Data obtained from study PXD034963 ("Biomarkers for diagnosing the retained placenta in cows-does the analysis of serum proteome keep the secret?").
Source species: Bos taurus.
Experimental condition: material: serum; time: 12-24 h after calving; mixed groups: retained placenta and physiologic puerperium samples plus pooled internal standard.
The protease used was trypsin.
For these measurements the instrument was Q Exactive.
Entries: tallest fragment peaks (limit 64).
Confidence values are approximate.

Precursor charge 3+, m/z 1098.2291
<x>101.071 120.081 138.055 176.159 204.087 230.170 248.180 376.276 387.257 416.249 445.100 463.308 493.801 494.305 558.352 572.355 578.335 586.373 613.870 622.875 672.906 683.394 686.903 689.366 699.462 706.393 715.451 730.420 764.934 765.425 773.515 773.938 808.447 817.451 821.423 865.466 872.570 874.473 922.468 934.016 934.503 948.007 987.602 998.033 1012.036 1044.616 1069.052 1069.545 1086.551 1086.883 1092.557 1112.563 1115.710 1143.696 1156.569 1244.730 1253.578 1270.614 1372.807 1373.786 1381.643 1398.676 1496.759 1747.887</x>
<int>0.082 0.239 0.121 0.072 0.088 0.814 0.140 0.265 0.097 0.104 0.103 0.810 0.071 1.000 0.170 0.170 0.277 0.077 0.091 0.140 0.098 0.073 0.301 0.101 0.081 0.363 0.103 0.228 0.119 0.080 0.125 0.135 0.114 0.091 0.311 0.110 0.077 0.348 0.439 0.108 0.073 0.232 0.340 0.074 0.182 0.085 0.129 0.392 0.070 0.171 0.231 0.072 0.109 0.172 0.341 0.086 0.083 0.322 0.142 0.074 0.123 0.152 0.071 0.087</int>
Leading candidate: [+229.1629]-WK[+229.1629]VDGVTQSSSNFQNSFTDQDSK[+229.1629] 99%
Mods: a TMT 6/10/11-plex tag on the N-terminus, a TMT 6/10/11-plex tag on K2 and a TMT 6/10/11-plex tag on K23
Molecular formula: C135[13C]12H225N34[15N]3O48
Bonds covered: 22 of 22
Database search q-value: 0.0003
Ions assigned:
376.28  y1
463.31  y2
578.34  y3
706.39  y4
821.42  y5
922.47  y6
1069.55  y7
1156.57  y8
1270.61  y9
1398.68  y10
416.25  b1
773.52  b2
387.26  b2++
872.57  b3
987.60  b4
494.31  b4++
1044.62  b5
1143.70  b6
572.36  b6++
1244.73  b7
622.88  b7++
1372.81  b8
686.90  b8++
730.42  b9++
773.94  b10++
817.45  b11++
874.47  b12++
948.01  b13++
1012.04  b14++
1069.05  b15++
1112.56  b16++
689.37  y4-NH3
1253.58  y9-NH3
1381.64  y10-NH3
613.87  b7-H2O++
764.93  b10-H2O++
765.43  b10-NH3++
808.45  b11-H2O++
865.47  b12-H2O++
1092.56  precursor-NH3+++
101.07  imm Q
120.08  imm F
230.17  cleaved tag